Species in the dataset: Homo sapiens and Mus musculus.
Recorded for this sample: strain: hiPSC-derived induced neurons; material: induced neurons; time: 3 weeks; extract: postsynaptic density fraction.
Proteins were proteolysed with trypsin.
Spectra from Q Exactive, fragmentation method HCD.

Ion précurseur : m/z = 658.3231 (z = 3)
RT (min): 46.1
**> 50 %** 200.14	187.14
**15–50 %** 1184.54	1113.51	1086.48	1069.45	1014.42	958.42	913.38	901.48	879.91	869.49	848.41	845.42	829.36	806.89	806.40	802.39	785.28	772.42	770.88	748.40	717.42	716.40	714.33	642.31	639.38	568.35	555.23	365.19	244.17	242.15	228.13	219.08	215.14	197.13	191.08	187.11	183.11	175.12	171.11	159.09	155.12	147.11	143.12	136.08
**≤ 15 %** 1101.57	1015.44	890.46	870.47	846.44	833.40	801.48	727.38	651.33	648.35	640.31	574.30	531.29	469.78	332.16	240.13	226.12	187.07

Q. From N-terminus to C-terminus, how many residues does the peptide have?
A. Peptide length = 18 residues.

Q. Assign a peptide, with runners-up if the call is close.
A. TLM(+15.99)ALGSVAVTKDDGC(+57.02)YR (almost certain, 99%)

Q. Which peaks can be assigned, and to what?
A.
- y(1), 175.12
- y(4), 555.23
- y(6), 785.28
- y(7), 913.38
- y(8), 1014.42
- y(9), 1113.51
- y(10), 1184.54
- y(11)^2, 642.31
- y(13)^2, 714.33
- y(14)^2, 770.88
- y(15)^2, 806.40
- y(16)^2, 879.91
- b(2), 215.14
- b(2)-H2O, 197.13
- a(2), 187.14
- int ALG, 242.15
- int LM(+15.99)A, 332.16
- imm(Y), 136.08
- y(15)^2 isotope, 806.89

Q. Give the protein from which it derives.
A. Transgelin-3 (TAGLN3, Q9UI15, Homo sapiens), residues 128 to 145; the same sequence is also encoded elsewhere (other genes: 1).

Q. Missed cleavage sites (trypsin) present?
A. After K12; 1 in total.

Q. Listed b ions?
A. b2.

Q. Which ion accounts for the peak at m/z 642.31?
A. For m/z 642.31, the assignment is y(11)^2: the last 11 residues (VAVTKDDGCYR), charge 2+.